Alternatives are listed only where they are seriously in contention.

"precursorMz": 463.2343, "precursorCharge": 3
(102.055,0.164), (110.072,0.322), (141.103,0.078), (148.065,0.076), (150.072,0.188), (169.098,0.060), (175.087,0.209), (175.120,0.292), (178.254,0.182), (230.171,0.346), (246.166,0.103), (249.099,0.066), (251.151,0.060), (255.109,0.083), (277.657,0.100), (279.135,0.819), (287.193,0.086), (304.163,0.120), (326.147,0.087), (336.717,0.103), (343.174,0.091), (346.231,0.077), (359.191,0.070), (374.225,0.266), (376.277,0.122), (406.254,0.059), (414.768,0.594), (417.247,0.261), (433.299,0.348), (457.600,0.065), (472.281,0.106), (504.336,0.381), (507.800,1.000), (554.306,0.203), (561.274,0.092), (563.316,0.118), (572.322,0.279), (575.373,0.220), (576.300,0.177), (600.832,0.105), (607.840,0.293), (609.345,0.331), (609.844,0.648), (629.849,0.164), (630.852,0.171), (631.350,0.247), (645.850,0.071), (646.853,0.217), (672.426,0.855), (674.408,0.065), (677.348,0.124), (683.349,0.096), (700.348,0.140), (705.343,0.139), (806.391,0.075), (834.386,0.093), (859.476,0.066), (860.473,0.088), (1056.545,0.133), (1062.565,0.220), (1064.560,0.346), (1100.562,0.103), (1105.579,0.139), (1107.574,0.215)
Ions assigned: [(175.120, "y1 +R"), (304.163, "y2 +E"), (417.247, "y3 +L"), (554.306, "y4 +H"), (277.657, "y4^2+"), (683.349, "y5 +E"), (287.193, "b1 +[TMT6plex]-G"), (374.225, "b2 +S"), (576.300, "b3 +W[Oxidation]"), (705.343, "b4 +E"), (834.386, "b5 +E"), (346.231, "a2"), (677.348, "a4"), (806.391, "a5"), (102.055, "imm E"), (110.072, "imm H"), (230.171, "whole tag")]
Assignment: [TMT6plex]-GSW[Oxidation]EEHLER
Estimated probability: 0.90
Molecular formula: C57[13C]4H91N16[15N]O20
Calculated monoisotopic mass: 1386.6731 Da
Share of listed intensity explained: 22%
Bond coverage: 8 of 8
Protein: Protein serine/threonine phosphatase (Dhaf_3847, B8FS75)
Protein positions: 209-217
Organism: Desulfitobacterium hafniense
Measured neutral mass: 1386.681 Da

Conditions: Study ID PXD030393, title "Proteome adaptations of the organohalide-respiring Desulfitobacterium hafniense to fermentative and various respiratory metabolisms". Sample species: Desulfitobacterium hafniense DCB-2. Experimental condition: strain: DCB-2; material: cells; extract: OFF-Gel peptide fraction; fraction: 03. The protease here was trypsin. Spectra were recorded on Orbitrap Fusion Lumos using HCD fragmentation.